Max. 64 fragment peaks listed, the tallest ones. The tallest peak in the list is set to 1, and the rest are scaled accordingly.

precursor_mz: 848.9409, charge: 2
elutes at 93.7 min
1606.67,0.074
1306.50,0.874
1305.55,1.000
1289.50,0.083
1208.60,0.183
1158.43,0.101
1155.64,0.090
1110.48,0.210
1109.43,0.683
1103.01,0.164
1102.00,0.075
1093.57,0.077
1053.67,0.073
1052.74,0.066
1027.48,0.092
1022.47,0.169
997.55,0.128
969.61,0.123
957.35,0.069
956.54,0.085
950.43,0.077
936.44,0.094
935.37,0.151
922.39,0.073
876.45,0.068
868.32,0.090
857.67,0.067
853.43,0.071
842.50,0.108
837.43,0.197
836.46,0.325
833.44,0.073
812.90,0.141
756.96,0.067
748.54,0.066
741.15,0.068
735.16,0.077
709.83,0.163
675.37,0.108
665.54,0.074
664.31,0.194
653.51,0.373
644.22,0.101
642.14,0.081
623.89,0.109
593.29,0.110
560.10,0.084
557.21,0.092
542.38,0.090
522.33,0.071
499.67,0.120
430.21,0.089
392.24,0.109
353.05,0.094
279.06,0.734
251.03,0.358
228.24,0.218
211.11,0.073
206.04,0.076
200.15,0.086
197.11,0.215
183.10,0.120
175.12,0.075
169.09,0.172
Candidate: MFIPVSSVGDAFGLTR
Reliability: 99%
PTMs: none | Formula: C77H121N19O22S | Theoretical neutral mass: 1695.8654 Da | Error: +1.1 ppm | Bond coverage: 10 of 15 | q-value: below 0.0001 | Protein's organism: Filifactor alocis | Measured neutral mass: 1695.867 Da
Ions assigned: 175.12 y1; 251.03 a2; 279.06 b2; 392.24 b3; 593.29 y5; 653.51 y13(2+); 664.31 y6; 675.37 b6; 709.83 y14(2+); 833.44 a8; 836.46 y8; 837.43 y8 iso1; 935.37 y9; 936.44 y9 iso1; 1022.47 y10; 1109.43 y11; 1110.48 y11 iso1; 1208.60 y12; 1305.55 y13; 1306.50 y13 iso1

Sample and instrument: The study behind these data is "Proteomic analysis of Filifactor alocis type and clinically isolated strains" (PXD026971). Species: Filifactor alocis. Plate-grown cells (FAA, anaerobic, 3 days) suspended in PBS, digested with PreOmics iST kit; nano-LC C18 (EASY-Spray) 110 min gradient, Orbitrap Fusion DDA, HCD ion trap MS/MS; pooled reference sample for Progenesis label-free quantification. Sample conditions: material: cells; medium: fastidious anaerobe agar; time: 3 days; extract: tryptic digest (PreOmics iST). Proteolysis was carried out with trypsin. Instrument = Orbitrap Fusion; fragmentation = HCD. Fragments were measured at unit resolution, so match them within 0.5 m/z.